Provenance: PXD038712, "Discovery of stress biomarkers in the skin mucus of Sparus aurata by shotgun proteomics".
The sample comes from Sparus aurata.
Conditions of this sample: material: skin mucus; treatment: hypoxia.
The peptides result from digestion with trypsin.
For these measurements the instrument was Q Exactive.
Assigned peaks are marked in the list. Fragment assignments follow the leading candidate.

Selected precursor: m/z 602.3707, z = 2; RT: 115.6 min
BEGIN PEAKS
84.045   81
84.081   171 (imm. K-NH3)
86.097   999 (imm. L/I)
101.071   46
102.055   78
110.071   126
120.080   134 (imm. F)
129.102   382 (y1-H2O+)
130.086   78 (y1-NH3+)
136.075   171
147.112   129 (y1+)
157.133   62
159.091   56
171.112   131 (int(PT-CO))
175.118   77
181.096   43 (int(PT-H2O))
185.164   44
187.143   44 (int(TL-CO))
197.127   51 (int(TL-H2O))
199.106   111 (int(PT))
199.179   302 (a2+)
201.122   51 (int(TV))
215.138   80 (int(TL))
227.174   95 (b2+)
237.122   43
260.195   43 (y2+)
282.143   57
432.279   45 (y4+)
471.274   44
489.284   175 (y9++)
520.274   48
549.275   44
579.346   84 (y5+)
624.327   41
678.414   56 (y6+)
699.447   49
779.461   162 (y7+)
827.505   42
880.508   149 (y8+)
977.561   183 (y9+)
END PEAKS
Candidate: ILPTTVFATLK
ID confidence: 99%
Runners-up: none
Theoretical neutral mass: 1202.7275 Da
Precursor mass error: -0.5 ppm
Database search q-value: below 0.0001
Protein: Uncharacterized LOC115594137 (si:dkey-250d21.1, A0A671VPK0)
Location: 621-631
Protein's organism: Sparus aurata
Precursor neutral mass: 1202.727 Da
Order not fixed by the main ion series: A8-T9